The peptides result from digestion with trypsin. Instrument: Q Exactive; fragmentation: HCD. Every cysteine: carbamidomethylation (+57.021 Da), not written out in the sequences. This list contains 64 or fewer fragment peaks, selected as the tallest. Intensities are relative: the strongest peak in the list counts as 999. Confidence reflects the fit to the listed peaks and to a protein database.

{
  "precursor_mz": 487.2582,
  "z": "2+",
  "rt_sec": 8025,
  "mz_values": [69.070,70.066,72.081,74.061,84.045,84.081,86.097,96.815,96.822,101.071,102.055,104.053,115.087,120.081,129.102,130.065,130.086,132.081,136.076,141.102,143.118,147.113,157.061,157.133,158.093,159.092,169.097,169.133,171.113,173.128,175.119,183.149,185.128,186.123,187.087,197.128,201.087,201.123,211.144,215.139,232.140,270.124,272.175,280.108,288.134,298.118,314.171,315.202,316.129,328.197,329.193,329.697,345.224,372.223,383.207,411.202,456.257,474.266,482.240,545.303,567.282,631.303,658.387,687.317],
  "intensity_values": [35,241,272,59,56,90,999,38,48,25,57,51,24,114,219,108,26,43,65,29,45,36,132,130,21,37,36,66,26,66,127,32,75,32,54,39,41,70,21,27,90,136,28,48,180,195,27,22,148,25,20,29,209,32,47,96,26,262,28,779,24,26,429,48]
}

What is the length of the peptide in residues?
8 residues in total.

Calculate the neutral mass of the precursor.
M = (m/z − 1.00728) × 2 = 972.502 Da.

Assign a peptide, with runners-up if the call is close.
EWIAELGR (99%)

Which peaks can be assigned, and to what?
84.045: imm E-18, 86.097: imm L/I, 102.055: a1, 143.118: internal LG-28, 157.133: internal IA-28, 158.093: y1-17, 159.092: imm W, 171.113: internal LG, 175.119: y1, 185.128: internal IA, 201.087: internal AE, 232.140: y2, 288.134: a2, 298.118: b2-18, 314.171: internal IAE, 316.129: b2, 328.197: y3-17, 329.697: y6^2, 345.224: y3, 411.202: b3-18, 456.257: y4-18, 474.266: y4, 482.240: b4-18, 545.303: y5, 658.387: y6

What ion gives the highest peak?
m/z 86.097 is assigned as imm L/I, that is, the immonium ion of leucine or isoleucine.